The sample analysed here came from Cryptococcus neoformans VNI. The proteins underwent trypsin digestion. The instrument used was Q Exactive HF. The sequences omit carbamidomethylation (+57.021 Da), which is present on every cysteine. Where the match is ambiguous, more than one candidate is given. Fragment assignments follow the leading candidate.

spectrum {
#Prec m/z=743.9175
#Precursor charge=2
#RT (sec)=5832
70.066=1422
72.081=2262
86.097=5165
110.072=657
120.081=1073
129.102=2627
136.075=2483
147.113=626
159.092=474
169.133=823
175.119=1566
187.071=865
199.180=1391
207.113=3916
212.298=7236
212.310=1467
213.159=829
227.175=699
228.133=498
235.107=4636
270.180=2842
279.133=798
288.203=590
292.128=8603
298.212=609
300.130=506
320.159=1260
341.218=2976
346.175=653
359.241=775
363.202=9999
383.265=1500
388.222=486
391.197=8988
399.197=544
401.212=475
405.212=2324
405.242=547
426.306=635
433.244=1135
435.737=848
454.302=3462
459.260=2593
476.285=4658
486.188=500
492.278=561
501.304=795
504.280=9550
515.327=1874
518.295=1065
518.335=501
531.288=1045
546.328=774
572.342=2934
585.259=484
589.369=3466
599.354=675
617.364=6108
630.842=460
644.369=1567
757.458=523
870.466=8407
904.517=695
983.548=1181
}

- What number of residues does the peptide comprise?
  14 residues.

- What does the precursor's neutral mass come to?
  Mass (neutral) 1485.820 Da, computed as (m/z − 1.00728) × 2.

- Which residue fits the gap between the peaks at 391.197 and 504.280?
  Spacing 113.083 -> leucine or isoleucine (L/I), residue mass 113.084.

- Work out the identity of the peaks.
  175.119 is y1 +R, 288.203 is y2 +L, 359.241 is y3 +A, 515.327 is y5 +GV, 644.369 is y6 +E, 870.466 is y8 +PE, 435.737 is y8++, 983.548 is y9 +L, 492.278 is y9++, 235.107 is b2 +AY, 292.128 is b3 +G, 391.197 is b4 +V, 504.280 is b5 +L, 617.364 is b6 +L, 599.354 is b6-H2O, 207.113 is a2, 363.202 is a4, 476.285 is a5, 589.369 is a6, 187.071 is internal EG, 199.180 is internal LL-CO, 213.159 is internal VL, 227.175 is internal LL, 228.133 is internal GVA, 270.180 is internal GVL, 320.159 is internal YGV, 341.218 is internal GVAL, 383.265 is internal GVLL, 433.244 is internal YGVL, 70.066 is immonium P, 72.081 is immonium V, 86.097 is immonium L/I, 136.075 is immonium Y

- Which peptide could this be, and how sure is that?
  1. AYGVLLPEEGVALR 99%

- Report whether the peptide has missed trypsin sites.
  It has none.

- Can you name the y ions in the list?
  y1, y2, y3, y5, y6, y8 and y9.

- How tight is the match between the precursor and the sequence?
  Taking 743.9168 as the calculated m/z, the error equals +0.9 ppm.